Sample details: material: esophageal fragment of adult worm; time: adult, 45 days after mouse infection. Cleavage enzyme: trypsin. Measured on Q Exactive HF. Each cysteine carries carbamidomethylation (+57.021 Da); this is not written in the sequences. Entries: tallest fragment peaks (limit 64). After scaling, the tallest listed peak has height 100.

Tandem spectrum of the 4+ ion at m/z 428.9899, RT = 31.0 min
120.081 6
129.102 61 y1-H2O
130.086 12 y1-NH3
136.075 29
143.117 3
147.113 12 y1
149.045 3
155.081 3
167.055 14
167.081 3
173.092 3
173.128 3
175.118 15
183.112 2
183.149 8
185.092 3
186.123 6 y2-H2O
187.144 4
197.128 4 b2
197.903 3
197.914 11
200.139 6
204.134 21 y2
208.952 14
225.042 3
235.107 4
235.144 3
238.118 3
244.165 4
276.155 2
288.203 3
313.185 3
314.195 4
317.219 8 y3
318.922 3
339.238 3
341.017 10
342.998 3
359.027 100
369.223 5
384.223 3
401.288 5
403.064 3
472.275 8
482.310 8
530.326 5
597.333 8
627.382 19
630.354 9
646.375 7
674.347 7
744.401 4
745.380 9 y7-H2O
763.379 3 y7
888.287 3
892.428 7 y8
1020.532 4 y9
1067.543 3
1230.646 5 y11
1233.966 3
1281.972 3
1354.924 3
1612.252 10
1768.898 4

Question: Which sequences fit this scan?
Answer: VPSAKPIKEESETIGK (near certain)

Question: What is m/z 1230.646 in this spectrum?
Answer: m/z 1230.646 is assigned as y11, that is, the last 11 residues (PIKEESETIGK), charge 1+.

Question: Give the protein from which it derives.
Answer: Erythrocyte membrane protein, putative (A0A5K4F7L8), residues 687 to 702.

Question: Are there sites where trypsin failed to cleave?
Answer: Missed cleavages: 1; C-terminal to K8.